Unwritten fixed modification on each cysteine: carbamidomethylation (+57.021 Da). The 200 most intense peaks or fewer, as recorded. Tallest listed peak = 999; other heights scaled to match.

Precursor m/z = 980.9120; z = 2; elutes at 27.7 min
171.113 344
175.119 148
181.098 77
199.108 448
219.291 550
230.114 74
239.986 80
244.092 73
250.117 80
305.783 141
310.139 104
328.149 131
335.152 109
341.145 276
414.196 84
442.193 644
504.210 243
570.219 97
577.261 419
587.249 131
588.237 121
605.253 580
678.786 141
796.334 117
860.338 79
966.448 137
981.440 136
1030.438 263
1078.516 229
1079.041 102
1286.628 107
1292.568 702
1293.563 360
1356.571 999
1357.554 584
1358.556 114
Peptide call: TPENYPNDGLTM[Oxidation]NYCR
Estimated confidence: confident
Mods: oxidation on M12
Monoisotopic mass: 1959.8091 Da
Explained intensity: 73%
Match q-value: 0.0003
From protein: Apolipoprotein(a) (LPA, P08519)
Location: 1651-1666
Neutral mass: 1959.809 Da
Order not shown by the fragments: T1-P2, P6-D8, G9-L10, T11-Y14
Assigned peaks: y11 1356.57, y11-CH4SO 1292.57, b4 442.19, b5 605.25, b2 199.11, a5 577.26, y11-CH4SO iso1 1293.56, a2 171.11, internal PEN 341.15, y8 1030.44, internal PENY 504.21, y1 175.12, y11++ 678.79, y8-CH4SO 966.45, b5-H2O 587.25, b3 328.15, b5-NH3 588.24, y2 335.15, b3-H2O 310.14, a4 414.20, y6 860.34, b2-H2O 181.10, internal EN 244.09

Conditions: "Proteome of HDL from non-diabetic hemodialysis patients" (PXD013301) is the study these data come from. Sample: Homo sapiens. Sample details: material: HDL from plasma; clinical group: hemodialysis, non-diabetic. Enzymatic digestion was performed using trypsin. These spectra were measured on Q Exactive.